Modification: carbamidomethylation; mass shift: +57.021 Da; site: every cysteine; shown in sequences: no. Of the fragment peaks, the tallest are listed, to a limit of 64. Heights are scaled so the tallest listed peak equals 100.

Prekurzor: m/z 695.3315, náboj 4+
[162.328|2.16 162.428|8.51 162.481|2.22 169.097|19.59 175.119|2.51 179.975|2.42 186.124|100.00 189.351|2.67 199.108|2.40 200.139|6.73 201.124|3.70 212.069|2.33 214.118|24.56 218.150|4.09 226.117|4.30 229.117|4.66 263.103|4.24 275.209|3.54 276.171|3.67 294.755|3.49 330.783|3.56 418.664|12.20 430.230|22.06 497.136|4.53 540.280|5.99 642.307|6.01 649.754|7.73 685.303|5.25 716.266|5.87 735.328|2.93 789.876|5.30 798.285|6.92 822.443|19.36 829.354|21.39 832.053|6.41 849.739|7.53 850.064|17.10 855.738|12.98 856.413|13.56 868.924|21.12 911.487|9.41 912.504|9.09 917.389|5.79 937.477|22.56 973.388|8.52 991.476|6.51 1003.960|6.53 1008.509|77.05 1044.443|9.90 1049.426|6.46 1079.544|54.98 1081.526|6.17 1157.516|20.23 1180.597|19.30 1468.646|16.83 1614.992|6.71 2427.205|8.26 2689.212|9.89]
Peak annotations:
- 186.124: a2
- 201.124: int. IS
- 214.118: b2
- 275.209: y2
- 276.171: int. FK
- 540.280: y10 2+
- 822.443: y7
- 832.053: y23 3+
- 855.738: y24 3+
- 868.924: y17 2+
- 937.477: y8
- 991.476: y9-NH3
- 1008.509: y9
- 1079.544: y10
- 1180.597: y11
Candidate sequences:
  NVADDYNHISGALNNTAADNNTAFKK: 90%
Calculated mass: 2777.3005 Da | Precursor mass error: -1.3 ppm | Bonds covered: 9 of 25 | Protein match: Sorting nexin (LOC113112608, A0A6P6QL85) | Neutral mass: 2777.297 Da

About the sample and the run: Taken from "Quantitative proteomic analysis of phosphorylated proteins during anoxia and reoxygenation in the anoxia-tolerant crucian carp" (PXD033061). The specimen is from Carassius carassius. Experimental condition: material: brain; extract: phosphopeptides (TiO2 enrichment). The digestion used trypsin. The data come from Q Exactive.